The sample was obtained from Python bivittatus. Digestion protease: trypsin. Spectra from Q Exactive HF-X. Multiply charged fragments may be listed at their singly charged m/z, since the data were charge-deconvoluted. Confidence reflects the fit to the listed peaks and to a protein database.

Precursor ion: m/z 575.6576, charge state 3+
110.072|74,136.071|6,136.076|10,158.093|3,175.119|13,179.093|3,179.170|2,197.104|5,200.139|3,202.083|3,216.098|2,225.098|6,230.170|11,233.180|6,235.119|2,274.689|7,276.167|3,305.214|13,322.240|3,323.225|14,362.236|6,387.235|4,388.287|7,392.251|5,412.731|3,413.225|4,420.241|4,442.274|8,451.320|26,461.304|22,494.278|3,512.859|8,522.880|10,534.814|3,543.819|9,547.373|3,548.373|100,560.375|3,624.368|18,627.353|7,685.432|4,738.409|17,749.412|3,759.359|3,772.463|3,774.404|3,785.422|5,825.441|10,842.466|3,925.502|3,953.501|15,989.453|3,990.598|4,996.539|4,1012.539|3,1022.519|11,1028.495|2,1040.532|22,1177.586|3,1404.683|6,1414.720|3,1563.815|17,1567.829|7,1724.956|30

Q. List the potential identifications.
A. (tmtpro)-GVYNSQSHPK(tmtpro) (99%)

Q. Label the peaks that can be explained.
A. [(110.072, "immonium H"), (136.076, "immonium Y"), (197.104, "int(SH-CO)"), (202.083, "int(NS)"), (216.098, "int(SQ)"), (225.098, "int(SH)"), (235.119, "int(HP)"), (274.689, "y2 2+"), (305.214, "tag ion"), (362.236, "b1"), (451.320, "y1"), (461.304, "b2"), (494.278, "y6 2+"), (548.373, "y2"), (624.368, "b3"), (685.432, "y3"), (738.409, "b4"), (772.463, "y4"), (825.441, "b5"), (925.502, "a6"), (953.501, "b6"), (1012.539, "a7"), (1022.519, "b7-H2O"), (1040.532, "b7"), (1177.586, "b8"), (1724.956, "precursor")]

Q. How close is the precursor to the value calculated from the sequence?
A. The deviation from the calculated m/z of 575.6574 is +0.4 ppm.